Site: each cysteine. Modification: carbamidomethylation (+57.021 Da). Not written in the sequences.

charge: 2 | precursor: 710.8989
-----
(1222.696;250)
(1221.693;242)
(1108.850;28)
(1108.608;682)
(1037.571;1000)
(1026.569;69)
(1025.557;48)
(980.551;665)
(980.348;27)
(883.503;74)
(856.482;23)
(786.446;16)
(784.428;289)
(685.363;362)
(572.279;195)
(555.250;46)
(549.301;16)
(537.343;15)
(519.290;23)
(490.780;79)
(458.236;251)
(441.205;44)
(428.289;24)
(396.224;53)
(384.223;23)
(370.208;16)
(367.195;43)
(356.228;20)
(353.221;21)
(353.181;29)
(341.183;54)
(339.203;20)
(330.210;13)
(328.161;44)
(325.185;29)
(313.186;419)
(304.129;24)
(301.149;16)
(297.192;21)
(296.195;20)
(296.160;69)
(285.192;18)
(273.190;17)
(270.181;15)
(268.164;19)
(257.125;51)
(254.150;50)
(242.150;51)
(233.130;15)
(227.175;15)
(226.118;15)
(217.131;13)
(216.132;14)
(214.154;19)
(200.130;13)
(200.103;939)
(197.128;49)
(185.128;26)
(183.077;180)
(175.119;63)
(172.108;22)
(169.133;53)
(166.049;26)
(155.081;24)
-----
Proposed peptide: AQLAGPVVLNPGER
Confidence in the match: 99%
Formula: C62H105N19O19; Error: -0.1 ppm; Matched intensity: 90%; Backbone bonds with an ion: 10 of 13; Source protein: Deoxyuridine 5'-triphosphate nucleotidohydrolase (dut, P61906); Protein positions: 33-46; Precursor neutral mass: 1419.783 Da; Stretches of unproven order: A1-Q2, P11-E13
Annotated peaks:
-----
(1222.696;250) <y12+i>
(1221.693;242) <y12>
(1108.850;28) <unknown>
(1108.608;682) <y11>
(1037.571;1000) <y10>
(1026.569;69) <unknown>
(1025.557;48) <unknown>
(980.551;665) <y9>
(980.348;27) <unknown>
(883.503;74) <y8>
(856.482;23) <unknown>
(786.446;16) <unknown>
(784.428;289) <y7>
(685.363;362) <y6>
(572.279;195) <y5>
(555.250;46) <y5-NH3>
(549.301;16) <unknown>
(537.343;15) <unknown>
(519.290;23) <y10(2+)>
(490.780;79) <y9(2+)>
(458.236;251) <y4>
(441.205;44) <y4-NH3>
(428.289;24) <unknown>
(396.224;53) <unknown>
(384.223;23) <b4>
(370.208;16) <internal QLAG>
(367.195;43) <b4-NH3>
(356.228;20) <a4>
(353.221;21) <internal GPVV>
(353.181;29) <unknown>
(341.183;54) <unknown>
(339.203;20) <internal LAGP>
(330.210;13) <unknown>
(328.161;44) <unknown>
(325.185;29) <internal LNP>
(313.186;419) <b3>
(304.129;24) <unknown>
(301.149;16) <unknown>
(297.192;21) <unknown>
(296.195;20) <internal PVV>
(296.160;69) <b3-NH3>
(285.192;18) <a3>
(273.190;17) <unknown>
(270.181;15) <unknown>
(268.164;19) <unknown>
(257.125;51) <unknown>
(254.150;50) <internal GPV>
(242.150;51) <internal QL>
(233.130;15) <unknown>
(227.175;15) <unknown>
(226.118;15) <internal AGP>
(217.131;13) <unknown>
(216.132;14) <unknown>
(214.154;19) <internal QL-CO>
(200.130;13) <unknown>
(200.103;939) <b2>
(197.128;49) <internal PV>
(185.128;26) <internal LA>
(183.077;180) <b2-NH3>
(175.119;63) <y1>
(172.108;22) <a2>
(169.133;53) <internal PV-CO>
(166.049;26) <unknown>
(155.081;24) <internal GP>
-----

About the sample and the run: Sample conditions: organism: Bdellovibrio bacteriovorus; material: cells; extract: whole cell extract; method: Q Exactive, HCD, 120 min gradient. The digestion used trypsin. Dissociation method: HCD.